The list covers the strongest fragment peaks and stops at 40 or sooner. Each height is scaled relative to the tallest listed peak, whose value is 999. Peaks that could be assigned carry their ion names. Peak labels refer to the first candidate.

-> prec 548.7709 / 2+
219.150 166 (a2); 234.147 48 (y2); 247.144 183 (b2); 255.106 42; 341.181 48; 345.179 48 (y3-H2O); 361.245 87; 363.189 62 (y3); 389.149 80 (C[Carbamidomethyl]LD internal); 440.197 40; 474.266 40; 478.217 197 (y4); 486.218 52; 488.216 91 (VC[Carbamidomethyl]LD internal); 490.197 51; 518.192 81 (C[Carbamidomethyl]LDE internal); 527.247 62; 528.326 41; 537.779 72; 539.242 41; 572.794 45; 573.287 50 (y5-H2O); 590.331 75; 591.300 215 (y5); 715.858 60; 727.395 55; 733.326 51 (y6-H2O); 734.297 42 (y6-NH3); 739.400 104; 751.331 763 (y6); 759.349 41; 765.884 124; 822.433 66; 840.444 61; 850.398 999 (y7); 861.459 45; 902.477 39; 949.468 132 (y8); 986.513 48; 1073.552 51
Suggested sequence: FVVC[Carbamidomethyl]LDESK (99%)
Modifications: carbamidomethylation on C4; Elemental formula: C48H77N11O16S; Matched intensity: 70%; Bonds covered: 7 of 8; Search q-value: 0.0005; Residues the ladder does not order: S8-K9

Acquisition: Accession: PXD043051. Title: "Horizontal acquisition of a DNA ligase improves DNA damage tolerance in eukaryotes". Species: Adineta vaga. Recorded for this sample: material: whole animal soluble protein extract. Enzyme used for proteolysis: trypsin. Which instrument? timsTOF Pro.